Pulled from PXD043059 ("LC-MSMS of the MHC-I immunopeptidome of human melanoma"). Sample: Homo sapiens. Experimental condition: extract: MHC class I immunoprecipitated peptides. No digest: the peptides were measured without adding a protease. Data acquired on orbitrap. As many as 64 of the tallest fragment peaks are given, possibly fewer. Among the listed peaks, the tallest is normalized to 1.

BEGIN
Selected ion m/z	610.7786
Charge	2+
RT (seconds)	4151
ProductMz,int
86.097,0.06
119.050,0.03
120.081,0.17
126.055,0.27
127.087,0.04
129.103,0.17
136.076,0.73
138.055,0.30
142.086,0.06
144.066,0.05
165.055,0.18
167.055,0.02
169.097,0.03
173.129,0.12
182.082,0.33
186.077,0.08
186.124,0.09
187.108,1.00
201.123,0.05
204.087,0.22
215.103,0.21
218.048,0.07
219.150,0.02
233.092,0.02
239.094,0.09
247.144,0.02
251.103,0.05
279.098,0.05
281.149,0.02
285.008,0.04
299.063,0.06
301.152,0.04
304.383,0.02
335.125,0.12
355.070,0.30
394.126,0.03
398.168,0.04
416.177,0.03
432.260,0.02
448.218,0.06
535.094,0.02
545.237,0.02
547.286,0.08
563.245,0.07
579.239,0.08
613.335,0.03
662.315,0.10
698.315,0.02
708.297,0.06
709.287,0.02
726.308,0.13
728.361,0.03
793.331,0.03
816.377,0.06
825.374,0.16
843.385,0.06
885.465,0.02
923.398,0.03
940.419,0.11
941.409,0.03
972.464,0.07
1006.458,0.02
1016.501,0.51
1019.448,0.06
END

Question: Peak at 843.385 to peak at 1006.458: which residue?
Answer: The gap is 163.073, which matches tyrosine (Y), residue mass 163.063.

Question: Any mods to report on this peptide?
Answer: None to report.

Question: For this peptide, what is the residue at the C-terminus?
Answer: Y, that is, tyrosine.

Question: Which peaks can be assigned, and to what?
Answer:
y1+ +Y 182.082
y2+ +V 281.149
y5+ +GKF 613.335
y6+ +D 728.361
y7+ +D 843.385
y8+ +Y 1006.458
b2+ +DV 215.103
b7+ 793.331
b8+ +F 940.419
y7-H2O+ 825.374
a2+ 187.108
int GK 186.124
int FV-CO 219.150
int FV 247.144
int YD-CO 251.103
int YD 279.098
int DGK 301.152
int YDD 394.126
int DDGK 416.177
int GKFV 432.260
int DGKF 448.218
imm(F) 120.081
imm(Y) 136.076

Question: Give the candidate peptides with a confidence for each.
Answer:
- DVYDDGKFVY (prob. 99%)

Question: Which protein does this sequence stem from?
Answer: Ribosomal protein S6 kinase alpha-2 (RPS6KA2, Q15349), residues 474 to 483.

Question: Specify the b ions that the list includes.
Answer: b2, b7 and b8.

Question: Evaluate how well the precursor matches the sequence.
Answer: The m/z should be 610.7771 in theory, so the error is +2.4 ppm.